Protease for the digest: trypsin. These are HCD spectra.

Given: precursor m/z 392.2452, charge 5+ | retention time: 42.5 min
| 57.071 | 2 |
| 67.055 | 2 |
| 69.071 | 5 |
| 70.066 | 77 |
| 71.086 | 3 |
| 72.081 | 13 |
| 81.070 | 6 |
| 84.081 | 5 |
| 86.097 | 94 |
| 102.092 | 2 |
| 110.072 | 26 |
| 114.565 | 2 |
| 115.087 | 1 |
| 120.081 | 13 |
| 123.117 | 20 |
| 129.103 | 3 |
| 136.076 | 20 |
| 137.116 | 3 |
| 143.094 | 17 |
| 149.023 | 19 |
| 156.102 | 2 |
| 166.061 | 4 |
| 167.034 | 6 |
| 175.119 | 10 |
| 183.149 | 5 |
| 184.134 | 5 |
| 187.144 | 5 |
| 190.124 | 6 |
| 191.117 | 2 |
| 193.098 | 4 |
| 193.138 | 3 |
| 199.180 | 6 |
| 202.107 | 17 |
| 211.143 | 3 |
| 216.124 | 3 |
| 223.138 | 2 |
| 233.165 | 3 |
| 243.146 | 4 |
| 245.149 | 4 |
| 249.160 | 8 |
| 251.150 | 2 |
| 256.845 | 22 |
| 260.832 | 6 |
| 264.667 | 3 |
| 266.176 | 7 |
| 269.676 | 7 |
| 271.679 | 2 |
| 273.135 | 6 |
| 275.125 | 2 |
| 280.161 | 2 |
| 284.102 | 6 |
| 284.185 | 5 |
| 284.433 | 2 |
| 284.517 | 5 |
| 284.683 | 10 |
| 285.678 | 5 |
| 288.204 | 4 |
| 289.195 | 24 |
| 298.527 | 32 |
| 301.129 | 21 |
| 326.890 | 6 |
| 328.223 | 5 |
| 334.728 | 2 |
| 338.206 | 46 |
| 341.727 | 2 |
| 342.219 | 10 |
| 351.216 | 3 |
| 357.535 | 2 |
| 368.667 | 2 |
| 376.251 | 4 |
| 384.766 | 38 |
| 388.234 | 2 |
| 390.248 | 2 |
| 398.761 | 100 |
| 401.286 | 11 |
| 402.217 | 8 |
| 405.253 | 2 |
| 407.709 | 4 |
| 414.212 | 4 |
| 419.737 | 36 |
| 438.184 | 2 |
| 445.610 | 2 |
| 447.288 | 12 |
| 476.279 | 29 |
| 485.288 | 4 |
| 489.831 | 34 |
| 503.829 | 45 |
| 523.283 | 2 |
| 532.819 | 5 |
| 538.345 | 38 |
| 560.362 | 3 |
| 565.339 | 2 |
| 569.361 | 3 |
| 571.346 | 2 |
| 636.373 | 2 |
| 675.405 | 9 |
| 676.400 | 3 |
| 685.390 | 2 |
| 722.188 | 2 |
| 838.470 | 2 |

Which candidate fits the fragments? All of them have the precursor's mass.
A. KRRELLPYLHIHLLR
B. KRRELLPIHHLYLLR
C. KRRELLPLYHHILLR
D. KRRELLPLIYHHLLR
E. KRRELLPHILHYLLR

D, sequence KRRELLPLIYHHLLR.

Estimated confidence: 0.99
Peaks accounted for: 175.119 -> y(1) | 288.204 -> y(2) | 401.286 -> y(3) | 538.345 -> y(4) | 269.676 -> y(4)^2+ | 675.405 -> y(5) | 338.206 -> y(5)^2+ | 838.470 -> y(6) | 419.737 -> y(6)^2+ | 280.161 -> y(6)^3+ | 476.279 -> y(7)^2+ | 532.819 -> y(8)^2+ | 285.678 -> b(4)^2+ | 342.219 -> b(5)^2+ | 398.761 -> b(6)^2+ | 266.176 -> b(6)^3+ | 447.288 -> b(7)^2+ | 298.527 -> b(7)^3+ | 503.829 -> b(8)^2+ | 390.248 -> b(6)-NH3^2+ | 183.149 -> int(LP-CO) | 211.143 -> int(LP) | 251.150 -> int(HL) | 273.135 -> int(YH-CO) | 275.125 -> int(HH) | 301.129 -> int(YH) | 414.212 -> int(IYH) | 70.066 -> P immonium | 84.081 -> K-NH3 immonium | 86.097 -> L/I immonium | 110.072 -> H immonium | 136.076 -> Y immonium